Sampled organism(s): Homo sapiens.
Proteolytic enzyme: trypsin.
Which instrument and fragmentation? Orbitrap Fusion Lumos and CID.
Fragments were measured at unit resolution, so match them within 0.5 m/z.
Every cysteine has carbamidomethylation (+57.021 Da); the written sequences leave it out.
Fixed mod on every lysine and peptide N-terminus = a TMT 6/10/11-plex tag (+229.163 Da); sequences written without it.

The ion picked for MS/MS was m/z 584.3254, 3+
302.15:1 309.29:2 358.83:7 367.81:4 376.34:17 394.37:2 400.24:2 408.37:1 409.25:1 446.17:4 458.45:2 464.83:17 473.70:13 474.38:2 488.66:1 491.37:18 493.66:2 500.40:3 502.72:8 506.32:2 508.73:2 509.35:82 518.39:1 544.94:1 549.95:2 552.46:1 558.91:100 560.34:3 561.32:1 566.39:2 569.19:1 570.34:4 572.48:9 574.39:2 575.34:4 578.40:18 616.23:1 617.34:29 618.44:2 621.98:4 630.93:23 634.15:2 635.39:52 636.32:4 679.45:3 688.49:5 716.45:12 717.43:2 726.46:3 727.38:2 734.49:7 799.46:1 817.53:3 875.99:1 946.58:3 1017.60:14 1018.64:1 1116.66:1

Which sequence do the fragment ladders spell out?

From precursor m/z 584.3254 and charge 3+, the neutral mass comes to 1749.954 Da.

y ladder, read from the C-terminal end, beginning with water plus a proton (19.018):
y1 376.34: +357.32 = K(+229.16)
y2 491.37: +115.03 = D
y3 578.40: +87.03 = S
y4 635.39: +56.99 = G
y5 734.49: +99.10 = V
Last y ion to whole peptide (MH+): 1016.47 = unidentified residues

In the b series, reading runs from the N-terminus and begins at a proton (1.007):
b 716.45: +715.44 = possibly E + K(+229.16), after taking off the terminal +229.16
b 817.53: +101.08 = T
b 946.58: +129.05 = E
b 1017.60: +71.02 = A
b 1116.66: +99.06 = V

That gives [715.44 Da]TEAVGSDK; these steps do not settle the rest.

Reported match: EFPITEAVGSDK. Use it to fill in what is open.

715.44: [+229.1629]-EFPI, 715.411 by calculation
Total: 1749.955 Da calculated, 1749.954 Da from the precursor.

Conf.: 99%
Ions assigned:
b8++	558.91
b7++	509.35
y4	635.39
y4-H2O	617.34
b10++	630.93
y3	578.40
y2	491.37
b6-H2O++	464.83
y1	376.34
b7	1017.60
b6++	473.70
b4	716.45
y5	734.49
y4 isotope	636.32
b10-H2O++	621.98
y5++	367.81
b6	946.58
b7-H2O++	500.40
b11-H2O++	679.45
y3-H2O	560.34
b5	817.53
b4 isotope	717.43
y4-H2O isotope	618.44
b7 isotope	1018.64
b8	1116.66
y3-H2O isotope	561.32